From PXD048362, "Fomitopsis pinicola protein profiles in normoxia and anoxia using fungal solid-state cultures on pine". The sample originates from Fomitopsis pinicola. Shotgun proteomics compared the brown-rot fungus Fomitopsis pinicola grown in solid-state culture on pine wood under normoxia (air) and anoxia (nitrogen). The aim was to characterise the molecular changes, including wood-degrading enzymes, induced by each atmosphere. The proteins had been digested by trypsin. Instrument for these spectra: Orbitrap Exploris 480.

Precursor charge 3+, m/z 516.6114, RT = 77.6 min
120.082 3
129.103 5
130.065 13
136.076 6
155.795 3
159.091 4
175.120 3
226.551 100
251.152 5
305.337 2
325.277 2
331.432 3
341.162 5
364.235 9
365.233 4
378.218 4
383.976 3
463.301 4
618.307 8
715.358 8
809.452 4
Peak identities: 618.307: y5 | 715.358: y6 | 251.152: b2 | 364.235: b3 | 463.301: b4 | 129.103: y1-H2O | 159.091: Imm-W
Hits:
1. IHLVPWSPPGWMK	high
Modified residues: none | Calculated mass: 1546.8119 Da | Precursor mass error: +0.3 ppm | Backbone bonds with an ion: 5 of 12 | Observed mass: 1546.812 Da | Residues whose order the peaks leave open: I1-H2, P5-S7, P9-K13